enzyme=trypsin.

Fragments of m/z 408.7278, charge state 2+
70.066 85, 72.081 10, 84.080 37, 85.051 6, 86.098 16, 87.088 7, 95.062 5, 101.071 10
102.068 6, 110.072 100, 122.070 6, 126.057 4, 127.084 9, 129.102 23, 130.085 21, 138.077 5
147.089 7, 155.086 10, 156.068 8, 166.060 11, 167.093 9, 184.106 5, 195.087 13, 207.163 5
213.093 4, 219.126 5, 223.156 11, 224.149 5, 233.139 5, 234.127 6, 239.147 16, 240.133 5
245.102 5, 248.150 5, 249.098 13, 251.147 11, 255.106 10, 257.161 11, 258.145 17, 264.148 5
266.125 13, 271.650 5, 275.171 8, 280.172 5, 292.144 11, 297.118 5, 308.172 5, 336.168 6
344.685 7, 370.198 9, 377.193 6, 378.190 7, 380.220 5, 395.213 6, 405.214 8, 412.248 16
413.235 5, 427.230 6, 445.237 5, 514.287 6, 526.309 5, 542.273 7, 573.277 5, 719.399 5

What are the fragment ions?
275.171: y2, 412.248: y3, 719.399: y6, 155.086: b2, 292.144: b3, 405.214: b4, 542.273: b5, 271.650: b5++, 129.102: y1-H2O, 130.085: y1-NH3, 257.161: y2-H2O, 258.145: y2-NH3, 395.213: y3-NH3, 127.084: a2, 264.148: a3, 514.287: a5, 167.093: GH-CO internal, 195.087: GH internal, 223.156: HI-CO internal, 251.147: HI internal, 266.125: HQ internal, 308.172: GHI internal, 445.237: GHIH internal, 70.066: imm P, 84.080: imm K-NH3, 86.098: imm L/I, 101.071: imm Q, 110.072: imm H

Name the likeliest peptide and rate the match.
PGHIHQK [0.99]

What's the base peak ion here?
The peak at m/z 110.072 is the ion imm H, which here means the immonium ion of histidine.